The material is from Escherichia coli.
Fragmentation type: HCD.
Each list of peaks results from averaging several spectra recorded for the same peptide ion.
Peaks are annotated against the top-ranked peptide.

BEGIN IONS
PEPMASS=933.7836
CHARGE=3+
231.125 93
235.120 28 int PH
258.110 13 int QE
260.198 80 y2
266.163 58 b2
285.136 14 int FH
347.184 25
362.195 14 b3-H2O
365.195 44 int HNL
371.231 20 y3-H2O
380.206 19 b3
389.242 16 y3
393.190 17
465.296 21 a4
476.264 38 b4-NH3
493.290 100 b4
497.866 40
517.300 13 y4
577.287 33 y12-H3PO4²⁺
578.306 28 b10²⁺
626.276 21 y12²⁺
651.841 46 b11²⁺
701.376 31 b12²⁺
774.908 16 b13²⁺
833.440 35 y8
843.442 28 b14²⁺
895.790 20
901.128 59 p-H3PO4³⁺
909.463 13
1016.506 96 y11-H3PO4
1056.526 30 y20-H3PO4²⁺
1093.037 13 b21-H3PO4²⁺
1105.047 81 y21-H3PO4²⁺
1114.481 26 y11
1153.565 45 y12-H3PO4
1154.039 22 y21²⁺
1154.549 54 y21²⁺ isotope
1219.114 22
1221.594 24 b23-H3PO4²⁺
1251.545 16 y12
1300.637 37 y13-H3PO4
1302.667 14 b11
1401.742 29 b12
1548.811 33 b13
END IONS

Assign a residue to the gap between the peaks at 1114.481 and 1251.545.
Spacing 137.064 -> histidine (H), residue mass 137.059.

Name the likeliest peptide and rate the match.
KHNLPHNSLNFVFHGGS(+79.97)GSTAQEIK, probability 0.90; alternatively KHNLPHNSLNFVFHGGSGS(+79.97)TAQEIK, probability 0.05

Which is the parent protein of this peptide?
Fructose-bisphosphate aldolase class 2 (fbaA, P0AB71), residues 252 to 276.

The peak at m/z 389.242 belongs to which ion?
At m/z 389.242 the ion is y3, which denotes the last 3 residues (EIK), charge 1+.